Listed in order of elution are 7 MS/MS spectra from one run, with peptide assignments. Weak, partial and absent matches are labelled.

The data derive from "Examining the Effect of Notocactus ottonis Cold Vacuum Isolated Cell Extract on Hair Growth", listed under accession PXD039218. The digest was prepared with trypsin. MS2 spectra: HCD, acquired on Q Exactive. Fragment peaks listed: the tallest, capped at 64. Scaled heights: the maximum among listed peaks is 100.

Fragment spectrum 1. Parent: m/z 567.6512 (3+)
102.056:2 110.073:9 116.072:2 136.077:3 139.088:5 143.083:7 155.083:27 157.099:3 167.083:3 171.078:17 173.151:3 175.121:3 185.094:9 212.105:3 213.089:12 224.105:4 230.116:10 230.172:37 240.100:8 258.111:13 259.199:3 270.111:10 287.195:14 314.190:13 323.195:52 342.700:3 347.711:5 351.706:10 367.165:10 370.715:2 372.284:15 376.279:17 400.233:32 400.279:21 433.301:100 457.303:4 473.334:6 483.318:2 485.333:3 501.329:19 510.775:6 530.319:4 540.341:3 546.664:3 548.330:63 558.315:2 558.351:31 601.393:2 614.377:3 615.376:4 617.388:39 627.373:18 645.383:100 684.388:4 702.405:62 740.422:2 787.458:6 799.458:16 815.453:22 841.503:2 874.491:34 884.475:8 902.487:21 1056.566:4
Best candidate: [+229.1629]-GLTGSP[+15.9949]GSPGPDGK[+229.1629], favoured, 75%
What each peak is: 143.08 internal-P[+15.9949]G-CO; 155.08 internal-PG; 157.10 internal-SP-CO; 167.08 internal-SP-H2O; 171.08 internal-P[+15.9949]G; 185.09 internal-SP; 213.09 internal-PD; 230.17 intact tag; 240.10 internal-GSP[+15.9949]-H2O; 258.11 internal-GSP[+15.9949]; 259.20 a1; 270.11 internal-GPD; 287.20 b1; 314.19 y4-H2O++; 323.20 y4++; 342.70 y5-H2O++; 351.71 y5++; 367.17 internal-PGPD; 372.28 a2; 376.28 y1; 400.23 y6++; 400.28 b2; 433.30 y2; 473.33 a3; 483.32 b3-H2O; 501.33 b3; 530.32 y3-H2O; 540.34 b4-H2O; 548.33 y3; 558.35 b4; 617.39 a5; 627.37 b5-H2O; 645.38 b5; 684.39 y5-H2O; 702.41 y5; 740.42 b6-H2O; 787.46 a7; 799.46 y6; 815.45 b7; 874.49 a8; 884.48 b8-H2O; 902.49 b8; 1056.57 b10

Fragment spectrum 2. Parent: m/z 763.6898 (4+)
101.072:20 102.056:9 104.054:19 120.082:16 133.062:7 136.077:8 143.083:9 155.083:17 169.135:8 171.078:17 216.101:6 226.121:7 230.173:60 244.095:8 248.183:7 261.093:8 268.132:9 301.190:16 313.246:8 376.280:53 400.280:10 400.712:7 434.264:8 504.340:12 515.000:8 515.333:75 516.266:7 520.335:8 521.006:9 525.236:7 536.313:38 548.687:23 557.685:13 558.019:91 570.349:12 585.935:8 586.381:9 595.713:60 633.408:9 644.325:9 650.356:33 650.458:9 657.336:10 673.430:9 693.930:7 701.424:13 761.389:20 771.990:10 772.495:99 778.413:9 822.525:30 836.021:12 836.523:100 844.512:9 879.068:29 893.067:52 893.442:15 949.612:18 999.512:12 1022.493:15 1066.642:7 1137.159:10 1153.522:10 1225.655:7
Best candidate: [+229.1629]-LK[+229.1629]K[+229.1629]LEEDQIIMEDQNC[+57.0215]K[+229.1629] via the M+1 peak, secure, 99%
Modified residues: a TMT 6/10/11-plex tag on the N-terminus, a TMT 6/10/11-plex tag on K2, a TMT 6/10/11-plex tag on K3, carbamidomethylation on C16 and a TMT 6/10/11-plex tag on K17; Protein: Myosin-9 (Myh9, Q8VDD5)
What each peak is: 101.07 immonium Q; 102.06 immonium E; 104.05 immonium M; 216.10 internal-DQ-CO; 230.17 intact tag; 244.10 internal-DQ; 261.09 internal-ME; 376.28 y1; 515.33 b7+++; 536.31 y2; 558.02 b8+++; 585.94 b4++; 595.71 b9+++; 633.41 b10+++; 650.36 y3; 650.46 b5++; 761.39 y4-NH3; 772.50 b7++; 778.41 y4; 836.52 b8++; 893.07 b9++; 893.44 y5; 949.61 b10++; 1022.49 y6; 1137.16 b13++; 1153.52 y7

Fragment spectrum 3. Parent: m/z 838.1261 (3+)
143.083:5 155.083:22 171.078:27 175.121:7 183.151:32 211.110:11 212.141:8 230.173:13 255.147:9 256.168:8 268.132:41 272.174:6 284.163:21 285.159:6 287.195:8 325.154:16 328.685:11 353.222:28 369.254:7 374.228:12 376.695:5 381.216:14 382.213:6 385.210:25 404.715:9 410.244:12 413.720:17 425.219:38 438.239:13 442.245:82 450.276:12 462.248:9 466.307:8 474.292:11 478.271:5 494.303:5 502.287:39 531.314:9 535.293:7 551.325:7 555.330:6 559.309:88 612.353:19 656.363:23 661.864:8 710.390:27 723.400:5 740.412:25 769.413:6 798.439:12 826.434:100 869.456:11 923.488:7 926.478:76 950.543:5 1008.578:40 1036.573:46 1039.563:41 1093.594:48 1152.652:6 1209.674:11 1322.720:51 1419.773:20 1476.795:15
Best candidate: [+229.1629]-GSQGPP[+15.9949]GPIGPP[+15.9949]GLIGEQGIP[+15.9949]GPR, favoured, 75%
What each peak is: 143.08 internal-P[+15.9949]G-CO; 155.08 internal-GP; 171.08 internal-P[+15.9949]G; 175.12 y1; 211.11 internal-PP[+15.9949]; 230.17 intact tag; 255.15 y2-NH3; 268.13 internal-GPP[+15.9949]; 272.17 y2; 284.16 internal-P[+15.9949]GL; 287.20 b1; 325.15 internal-GPP[+15.9949]G; 374.23 b2; 381.22 internal-P[+15.9949]GPI; 425.22 y4-NH3; 438.24 internal-P[+15.9949]GPIG; 442.25 y4; 474.29 a3; 478.27 internal-PP[+15.9949]GPI; 494.30 internal-PP[+15.9949]GLI; 502.29 b3; 531.31 a4; 535.29 internal-PP[+15.9949]GPIG; 551.33 internal-PP[+15.9949]GLIG; 555.33 y5; 559.31 b4; 612.35 y6; 656.36 b5; 661.86 y13++; 710.39 y14++; 740.41 y7; 769.41 b6; 798.44 a7; 826.43 b7; 869.46 y8; 923.49 b8; 926.48 y9; 1008.58 a9; 1036.57 b9; 1039.56 y10; 1093.59 b10; 1152.65 y11; 1209.67 y12; 1322.72 y13; 1419.77 y14; 1476.80 y15

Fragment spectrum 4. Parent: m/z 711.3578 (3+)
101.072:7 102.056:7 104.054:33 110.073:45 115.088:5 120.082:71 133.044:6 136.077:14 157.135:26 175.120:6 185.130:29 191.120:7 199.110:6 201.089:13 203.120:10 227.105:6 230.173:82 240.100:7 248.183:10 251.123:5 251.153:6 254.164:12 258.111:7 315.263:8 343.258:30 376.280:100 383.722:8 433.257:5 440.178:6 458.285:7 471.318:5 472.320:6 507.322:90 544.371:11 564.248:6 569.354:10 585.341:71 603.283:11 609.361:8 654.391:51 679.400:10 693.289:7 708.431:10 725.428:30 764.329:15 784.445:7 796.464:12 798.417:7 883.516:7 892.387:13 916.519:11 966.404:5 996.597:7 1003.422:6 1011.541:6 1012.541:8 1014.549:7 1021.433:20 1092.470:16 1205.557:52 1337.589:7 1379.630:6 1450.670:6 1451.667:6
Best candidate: LAEQAERYEDMAAFMK[+229.1629], secure, 99%
Modified residues: a TMT 6/10/11-plex tag on K16; Precursor mass error: +11.0 ppm; Protein: 14-3-3 protein sigma (Sfn, O70456)
What each peak is: 101.07 immonium Q; 102.06 immonium E; 104.05 immonium M; 120.08 immonium F; 136.08 immonium Y; 157.14 a2; 185.13 b2; 201.09 internal-AE; 230.17 intact tag; 240.10 internal-EQ-H2O; 254.16 y2++; 258.11 internal-EQ; 376.28 y1; 507.32 y2; 564.25 internal-RYED; 603.28 b10++; 654.39 y3; 725.43 y4; 796.46 y5; 798.42 b7; 1205.56 b10

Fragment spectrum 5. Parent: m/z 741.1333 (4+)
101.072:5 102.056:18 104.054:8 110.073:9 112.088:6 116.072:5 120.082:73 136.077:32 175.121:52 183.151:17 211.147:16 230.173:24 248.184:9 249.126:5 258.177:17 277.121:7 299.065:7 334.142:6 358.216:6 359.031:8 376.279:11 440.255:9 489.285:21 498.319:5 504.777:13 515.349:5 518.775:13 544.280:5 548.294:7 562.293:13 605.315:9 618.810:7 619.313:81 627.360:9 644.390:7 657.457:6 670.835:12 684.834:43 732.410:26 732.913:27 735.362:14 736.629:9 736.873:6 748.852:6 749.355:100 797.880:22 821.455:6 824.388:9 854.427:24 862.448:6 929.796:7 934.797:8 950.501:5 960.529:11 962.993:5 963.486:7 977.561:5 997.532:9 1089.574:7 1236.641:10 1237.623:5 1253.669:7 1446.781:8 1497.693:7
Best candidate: [+229.1629]-K[+229.1629]C[+57.0215]C[+57.0215]ESNMEPLFEGYIEALRR via the M+1 peak, secure, 99%
Modified residues: a TMT 6/10/11-plex tag on the N-terminus, a TMT 6/10/11-plex tag on K1, carbamidomethylation on C2 and carbamidomethylation on C3
What each peak is: 102.06 immonium E; 104.05 immonium M; 112.09 immonium R-NH3; 120.08 immonium F; 136.08 immonium Y; 175.12 y1; 183.15 internal-PL-CO; 211.15 internal-PL; 230.17 intact tag; 249.13 internal-FE-CO; 258.18 y4++; 277.12 internal-FE; 334.14 internal-FEG; 358.22 internal-PLF; 489.29 y8++; 498.32 y4-NH3; 515.35 y4; 518.78 b4++; 544.28 internal-PLFEG; 562.29 b5++; 619.31 b6++; 627.36 y5-NH3; 644.39 y5; 684.83 b7++; 732.41 y12++; 732.91 y12++ isotope; 736.63 precursor-NH3++++; 749.36 b8++; 797.88 b9++; 854.43 b10++; 862.45 y14++; 960.53 y8-NH3; 962.99 y16++; 963.49 y16++ isotope; 977.56 y8; 1089.57 y9-NH3; 1236.64 y10-NH3; 1237.62 b6; 1253.67 y10; 1446.78 y12-NH3; 1497.69 b8

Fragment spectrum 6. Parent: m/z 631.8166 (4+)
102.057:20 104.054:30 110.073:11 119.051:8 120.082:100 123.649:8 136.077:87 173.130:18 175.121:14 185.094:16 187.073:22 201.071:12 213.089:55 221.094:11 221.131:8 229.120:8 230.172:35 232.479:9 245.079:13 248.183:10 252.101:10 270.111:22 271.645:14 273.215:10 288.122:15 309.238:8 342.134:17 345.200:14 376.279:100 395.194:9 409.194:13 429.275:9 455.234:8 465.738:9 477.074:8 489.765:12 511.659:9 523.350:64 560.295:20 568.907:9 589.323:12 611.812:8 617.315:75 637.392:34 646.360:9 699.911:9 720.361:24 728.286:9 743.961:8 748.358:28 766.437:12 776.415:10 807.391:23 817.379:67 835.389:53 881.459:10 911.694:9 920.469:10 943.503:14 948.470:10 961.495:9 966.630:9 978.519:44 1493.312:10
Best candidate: [+229.1629]-DGTGGMSIYGETFPDENFK[+229.1629] via the M+1 peak, secure, 99%
Modified residues: a TMT 6/10/11-plex tag on the N-terminus and a TMT 6/10/11-plex tag on K19; Protein: Peptidyl-prolyl cis-trans isomerase C (Ppic, P30412)
What each peak is: 102.06 immonium E; 104.05 immonium M; 120.08 immonium F; 136.08 immonium Y; 185.09 internal-PD-CO; 187.07 internal-GE; 213.09 internal-PD; 221.09 internal-YG; 230.17 intact tag; 245.08 internal-DE; 270.11 internal-GET-H2O; 288.12 internal-GET; 342.13 internal-PDE; 345.20 b1; 376.28 y1; 489.77 y6++; 523.35 y2; 560.30 b4; 589.32 a5; 617.32 b5; 637.39 y3; 720.36 a6; 748.36 b6; 766.44 y4; 807.39 a7; 817.38 b7-H2O; 835.39 b7; 881.46 y5; 948.47 b8; 961.50 y6-NH3; 978.52 y6

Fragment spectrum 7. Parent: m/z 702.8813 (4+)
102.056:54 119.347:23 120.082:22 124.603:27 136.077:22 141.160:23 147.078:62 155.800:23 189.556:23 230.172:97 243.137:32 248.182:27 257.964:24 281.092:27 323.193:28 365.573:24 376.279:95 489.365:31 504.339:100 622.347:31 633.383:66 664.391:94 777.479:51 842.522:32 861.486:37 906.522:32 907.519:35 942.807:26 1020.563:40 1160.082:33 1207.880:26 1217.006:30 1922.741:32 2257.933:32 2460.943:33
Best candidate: [+229.1629]-LASYLENVQALEEAN[+0.9840]ADLEQK[+229.1629] via the M+1 peak, uncertain, 55%; else [+229.1629]-LASYLENVQ[+0.9840]ALEEANADLEQK[+229.1629] via the M+1 peak, outside chance, 25%; else [+229.1629]-LASYLENVQALEEANADLEQK[+229.1629] via the M+2 peak, outside chance, 5%
The 1 Da shift has two readings: isotope or deamidation.
Protein: Keratin, type I cytoskeletal 27 (Krt27, Q9Z320)
What each peak is under the best match: 102.06 immonium E; 136.08 immonium Y; 230.17 intact tag; 376.28 y1; 504.34 y2; 633.38 y3; 664.39 b4; 777.48 b5; 906.52 b6; 907.52 b6 isotope; 1020.56 b7